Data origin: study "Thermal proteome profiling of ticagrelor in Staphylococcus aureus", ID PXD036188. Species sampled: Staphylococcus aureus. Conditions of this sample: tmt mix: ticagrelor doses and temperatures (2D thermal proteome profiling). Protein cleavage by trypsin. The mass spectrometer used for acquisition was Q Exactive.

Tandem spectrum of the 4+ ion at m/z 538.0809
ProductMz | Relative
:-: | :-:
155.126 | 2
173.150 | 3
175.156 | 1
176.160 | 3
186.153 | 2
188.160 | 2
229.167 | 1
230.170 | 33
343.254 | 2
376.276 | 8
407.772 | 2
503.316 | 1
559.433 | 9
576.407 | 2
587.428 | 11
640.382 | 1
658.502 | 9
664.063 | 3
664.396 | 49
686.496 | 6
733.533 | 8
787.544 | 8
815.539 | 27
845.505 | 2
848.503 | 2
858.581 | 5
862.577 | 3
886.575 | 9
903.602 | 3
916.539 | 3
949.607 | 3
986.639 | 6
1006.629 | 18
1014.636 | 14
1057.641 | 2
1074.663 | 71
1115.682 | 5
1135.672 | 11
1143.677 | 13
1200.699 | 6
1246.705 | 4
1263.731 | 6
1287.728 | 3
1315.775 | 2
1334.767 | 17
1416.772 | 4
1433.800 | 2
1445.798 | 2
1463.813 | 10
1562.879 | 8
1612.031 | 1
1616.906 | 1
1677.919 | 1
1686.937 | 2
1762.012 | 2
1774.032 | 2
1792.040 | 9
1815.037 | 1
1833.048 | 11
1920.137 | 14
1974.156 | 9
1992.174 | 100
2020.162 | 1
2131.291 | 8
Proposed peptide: (+229.16)-K(+229.16)VEAQEGSEK(+229.16)K(+229.16) (almost certain, 99%)
Mods: a TMT 6/10/11-plex tag on the N-terminus, a TMT 6/10/11-plex tag on K1, a TMT 6/10/11-plex tag on K10 and a TMT 6/10/11-plex tag on K11
Matched intensity: 45%
Bond coverage: 10 of 10
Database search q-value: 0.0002
From protein: Small ribosomal subunit protein uS19 (rpsS, P66493)
Protein's organism: Staphylococcus aureus
Precursor neutral mass: 2148.294 Da
Residues the ladder does not order: none
Matched peaks:
* 230.170 = cleaved tag
* 376.276 = y1
* 559.433 = a1
* 587.428 = b1
* 658.502 = a2
* 686.496 = b2
* 733.533 = y2
* 787.544 = a3
* 815.539 = b3
* 858.581 = a4
* 862.577 = y3
* 886.575 = b4
* 949.607 = y4
* 986.639 = a5
* 1006.629 = y5
* 1014.636 = b5
* 1115.682 = a6
* 1135.672 = y6
* 1143.677 = b6
* 1200.699 = b7
* 1246.705 = y7-NH3
* 1263.731 = y7
* 1287.728 = b8
* 1334.767 = y8
* 1416.772 = b9
* 1445.798 = y9-H2O
* 1463.813 = y9
* 1562.879 = y10
* 1774.032 = b10